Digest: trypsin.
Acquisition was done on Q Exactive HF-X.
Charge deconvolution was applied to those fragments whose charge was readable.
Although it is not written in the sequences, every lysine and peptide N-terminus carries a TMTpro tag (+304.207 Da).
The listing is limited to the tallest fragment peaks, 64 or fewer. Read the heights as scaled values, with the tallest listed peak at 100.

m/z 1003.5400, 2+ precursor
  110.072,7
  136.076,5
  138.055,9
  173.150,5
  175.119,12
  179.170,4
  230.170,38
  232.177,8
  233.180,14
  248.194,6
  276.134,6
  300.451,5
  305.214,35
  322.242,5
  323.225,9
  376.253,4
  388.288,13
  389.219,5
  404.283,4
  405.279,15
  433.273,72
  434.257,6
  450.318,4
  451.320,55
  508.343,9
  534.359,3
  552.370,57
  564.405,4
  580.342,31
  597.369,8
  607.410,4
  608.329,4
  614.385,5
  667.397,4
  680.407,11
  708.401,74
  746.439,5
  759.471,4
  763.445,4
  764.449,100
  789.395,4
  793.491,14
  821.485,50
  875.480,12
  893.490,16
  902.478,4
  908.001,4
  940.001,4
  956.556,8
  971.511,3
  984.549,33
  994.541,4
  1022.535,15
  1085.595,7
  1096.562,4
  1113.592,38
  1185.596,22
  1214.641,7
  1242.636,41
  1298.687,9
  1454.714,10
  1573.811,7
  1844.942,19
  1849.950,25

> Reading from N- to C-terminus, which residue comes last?
It is lysine (K).

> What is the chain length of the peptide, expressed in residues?
Length: 11 residues.

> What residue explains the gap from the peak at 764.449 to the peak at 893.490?
The interval measures 129.041 and matches glutamate (E), residue mass 129.043.

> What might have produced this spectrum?
QFQLYEEPDTK
Match confidence: very strong

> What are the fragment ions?
ion	m/z
y1	451.320
y2	552.370
y3	667.397
y4	764.449
y5	893.490
y6	1022.535
y7	1185.596
y8	1298.687
y10	1573.811
b1	433.273
b2	580.342
b3	708.401
b4	821.485
b5	984.549
b6	1113.592
b7	1242.636
b9	1454.714
y2-H2O	534.359
y4-H2O	746.439
y5-H2O	875.480
b6-NH3	1096.562
a1	405.279
a3	680.407
a4	793.491
a5	956.556
a6	1085.595
a7	1214.641
prec-H2O 2+	994.541
internal FQ	276.134
internal FQL	389.219
immonium Y	136.076
intact tag	305.214